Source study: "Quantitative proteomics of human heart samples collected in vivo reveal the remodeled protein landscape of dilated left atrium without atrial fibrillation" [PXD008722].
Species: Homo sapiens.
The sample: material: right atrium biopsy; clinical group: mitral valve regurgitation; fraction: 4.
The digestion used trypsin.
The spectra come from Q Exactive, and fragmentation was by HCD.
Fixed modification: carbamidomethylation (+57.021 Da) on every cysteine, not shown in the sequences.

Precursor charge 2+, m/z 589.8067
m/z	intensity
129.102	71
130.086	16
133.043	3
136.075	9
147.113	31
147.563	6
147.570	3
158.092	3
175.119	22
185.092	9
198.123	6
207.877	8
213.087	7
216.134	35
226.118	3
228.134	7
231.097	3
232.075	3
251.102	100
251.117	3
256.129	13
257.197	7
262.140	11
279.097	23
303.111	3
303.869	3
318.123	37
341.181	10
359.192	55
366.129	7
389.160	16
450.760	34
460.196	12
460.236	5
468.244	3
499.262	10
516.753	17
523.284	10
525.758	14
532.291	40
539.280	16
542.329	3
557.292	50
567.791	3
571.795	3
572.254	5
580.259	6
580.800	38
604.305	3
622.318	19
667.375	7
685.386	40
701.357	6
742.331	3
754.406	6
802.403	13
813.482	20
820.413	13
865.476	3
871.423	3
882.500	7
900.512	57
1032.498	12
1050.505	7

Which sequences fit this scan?
DYSKKPTPDK - high

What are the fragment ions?
129.102 → y1-H2O+
130.086 → y1-NH3+
136.075 → Y immonium
147.113 → y1+
185.092 → PD-CO internal
198.123 → SK-H2O internal
213.087 → PD internal
216.134 → SK internal
251.102 → a2+
257.197 → KK internal
262.140 → y2+
279.097 → b2+
341.181 → y3-H2O+
359.192 → y3+
366.129 → b3+
450.760 → y8++
460.236 → y4+
516.753 → b9++
523.284 → y9-H2O++
532.291 → y9++
539.280 → y5-H2O+
557.292 → y5+
580.800 → parent-H2O++
604.305 → b5-H2O+
622.318 → b5+
667.375 → y6-H2O+
685.386 → y6+
701.357 → b6-H2O+
802.403 → b7-H2O+
813.482 → y7+
820.413 → b7+
882.500 → y8-H2O+
900.512 → y8+
1032.498 → b9+

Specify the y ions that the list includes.
y1, y2, y3, y4, y5, y6, y7, y8 and y9.

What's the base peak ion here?
The ion observed at m/z 251.102 is a2+. It represents the first 2 residues (DY), charge 1+, minus CO.

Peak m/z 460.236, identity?
mz=460.236; ion=y4+; description=the last 4 residues (TPDK), charge 1+